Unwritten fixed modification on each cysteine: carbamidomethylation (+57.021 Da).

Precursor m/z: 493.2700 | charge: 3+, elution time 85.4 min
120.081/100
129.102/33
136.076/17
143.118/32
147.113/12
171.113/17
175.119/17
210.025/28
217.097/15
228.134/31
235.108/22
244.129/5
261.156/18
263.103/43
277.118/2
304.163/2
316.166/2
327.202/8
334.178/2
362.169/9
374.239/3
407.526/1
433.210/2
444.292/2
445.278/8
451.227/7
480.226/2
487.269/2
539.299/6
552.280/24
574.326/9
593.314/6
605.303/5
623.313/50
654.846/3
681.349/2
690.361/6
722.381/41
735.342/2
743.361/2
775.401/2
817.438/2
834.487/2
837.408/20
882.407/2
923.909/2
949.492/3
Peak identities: 147.113 = y1 | 261.156 = y2 | 374.239 = y3 | 445.278 = y4 | 574.326 = y5 | 834.487 = y7 | 949.492 = y8 | 539.299 = y9++ | 171.113 = b2 | 129.102 = y1-H2O | 244.129 = y2-NH3 | 817.438 = y7-NH3 | 681.349 = y12-NH3++ | 143.118 = a2 | 487.269 = precursor-H2O+++ | 120.081 = imm. F
Best match: VATEKDFLEAINK (confidence 0.99)
Mods: none
Calculated monoisotopic mass: 1476.7824 Da
Precursor neutral mass: 1476.788 Da
Apparently also in the isolation window: FDVATFER, 2+, precursor 492.74. Ions: 175.119 = y1 | 263.103 = b2 | 304.163 = y2 | 362.169 = b3 | 433.210 = b4 | 451.227 = y3 | 552.280 = y4 | 623.313 = y5 | 722.381 = y6 | 837.408 = y7

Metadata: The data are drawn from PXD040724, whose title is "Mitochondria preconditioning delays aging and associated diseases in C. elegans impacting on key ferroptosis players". Sampled organism(s): Caenorhabditis elegans. Experimental condition: material: whole worms; extract: tryptic digest of worm lysate. Digestion of the proteins employed trypsin. Recorded on Q Exactive.